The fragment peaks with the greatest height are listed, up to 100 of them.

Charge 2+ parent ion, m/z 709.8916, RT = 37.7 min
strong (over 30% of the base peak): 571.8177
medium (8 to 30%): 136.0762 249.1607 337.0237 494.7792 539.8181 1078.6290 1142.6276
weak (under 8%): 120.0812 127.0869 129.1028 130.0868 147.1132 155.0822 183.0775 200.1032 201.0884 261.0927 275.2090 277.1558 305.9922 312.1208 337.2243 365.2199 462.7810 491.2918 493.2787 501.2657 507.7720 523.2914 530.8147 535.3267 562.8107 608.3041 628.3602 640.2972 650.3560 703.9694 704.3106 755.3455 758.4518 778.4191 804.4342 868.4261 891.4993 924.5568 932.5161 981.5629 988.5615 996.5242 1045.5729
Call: YLPGPLQDM[Oxidation]LKK
Estimated probability: 99%
Other possibilities: nothing close
Formula: C65H107N15O18S
Calculated mass: 1417.7639 Da
Precursor error: +3.3 ppm
Matched intensity: 82%
Bond coverage: 10 of 11
Precursor neutral mass: 1417.769 Da
Order not shown by the fragments: M9-L10
Peak assignments:
- y1, 147.1132
- y2, 275.2090
- y4, 535.3267
- y5, 650.3560
- y6, 778.4191
- y7, 891.4993
- y8, 988.5615
- y8^2, 494.7792
- y9, 1045.5729
- y9^2, 523.2914
- y10, 1142.6276
- y10^2, 571.8177
- y11^2, 628.3602
- b2, 277.1558
- y1-H2O, 129.1028
- y1-NH3, 130.0868
- y8-CH4SO, 924.5568
- y8-CH4SO^2, 462.7810
- y9-CH4SO^2, 491.2918
- y10-CH4SO, 1078.6290
- y10-CH4SO^2, 539.8181
- y10-H2O^2, 562.8107
- a2, 249.1607
- internal PG-CO, 127.0869
- internal PG, 155.0822
- internal LPGP, 365.2199
- internal PGPLQ, 493.2787
- internal PGPLQD, 608.3041
- immonium Y, 136.0762

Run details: The sample analysed here came from Homo sapiens. enzyme=trypsin. Fragmentation was carried out by HCD.